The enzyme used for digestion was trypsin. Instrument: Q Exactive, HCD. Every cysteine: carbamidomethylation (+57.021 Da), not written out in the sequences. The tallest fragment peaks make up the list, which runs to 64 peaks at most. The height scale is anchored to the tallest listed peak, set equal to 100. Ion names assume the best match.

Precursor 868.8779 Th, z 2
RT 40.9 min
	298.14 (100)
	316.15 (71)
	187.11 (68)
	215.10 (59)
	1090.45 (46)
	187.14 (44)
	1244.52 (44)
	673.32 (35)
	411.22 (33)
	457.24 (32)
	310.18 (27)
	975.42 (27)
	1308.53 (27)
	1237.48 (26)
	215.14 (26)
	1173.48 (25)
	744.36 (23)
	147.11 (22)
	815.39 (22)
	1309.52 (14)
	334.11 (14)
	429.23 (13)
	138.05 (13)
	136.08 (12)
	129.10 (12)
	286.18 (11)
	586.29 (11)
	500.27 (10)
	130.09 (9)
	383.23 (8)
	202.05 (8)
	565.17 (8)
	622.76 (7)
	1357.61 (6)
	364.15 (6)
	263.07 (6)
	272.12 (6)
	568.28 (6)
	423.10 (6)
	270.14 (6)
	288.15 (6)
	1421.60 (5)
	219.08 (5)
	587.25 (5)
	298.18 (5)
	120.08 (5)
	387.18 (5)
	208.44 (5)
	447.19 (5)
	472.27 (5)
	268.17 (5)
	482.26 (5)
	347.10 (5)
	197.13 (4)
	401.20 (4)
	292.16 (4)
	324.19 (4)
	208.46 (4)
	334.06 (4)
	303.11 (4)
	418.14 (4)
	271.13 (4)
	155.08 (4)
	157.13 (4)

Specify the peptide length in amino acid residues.
Peptide length = 15 residues.

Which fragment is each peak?
y1 at 147.11; y2 at 310.18; y3 at 457.24; y4 at 586.29; y5 at 673.32; y6 at 744.36; y7 at 815.39; y8 at 975.42; y9 at 1090.45; y10 at 1237.48; y11 at 1308.53; y12 at 1421.60; b2 at 215.10; b3 at 316.15; b4 at 429.23; b5 at 500.27; y1-H2O at 129.10; y1-NH3 at 130.09; y2-H2O at 292.16; y4-H2O at 568.28; y10-CH4SO at 1173.48; y11-CH4SO at 1244.52; y12-CH4SO at 1357.61; b3-H2O at 298.14; b4-H2O at 411.22; b5-H2O at 482.26; a2 at 187.11; a3 at 288.15; a5 at 472.27; int TL-CO at 187.14; int TL-H2O at 197.13; int TL at 215.14; int AM[+15.9949] at 219.08; int M[+15.9949]D at 263.07; int TLA-H2O at 268.17; int TLA at 286.18; int CAA at 303.11; int AM[+15.9949]D at 334.11; int DCA at 347.10; int SEF at 364.15; int DCAA at 418.14; int M[+15.9949]DC at 423.10; int LAM[+15.9949]D at 447.19; immonium F at 120.08; immonium Y at 136.08

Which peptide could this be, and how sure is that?
1. DVTLAM[+15.9949]DCAASEFYK (confidence 99%)

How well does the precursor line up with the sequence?
Calculated m/z 868.8789 implies an error of -1.2 ppm.

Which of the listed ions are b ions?
b2, b3, b4 and b5.

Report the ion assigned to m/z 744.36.
That's y6 at m/z 744.36, in other words the last 6 residues (ASEFYK), charge 1+.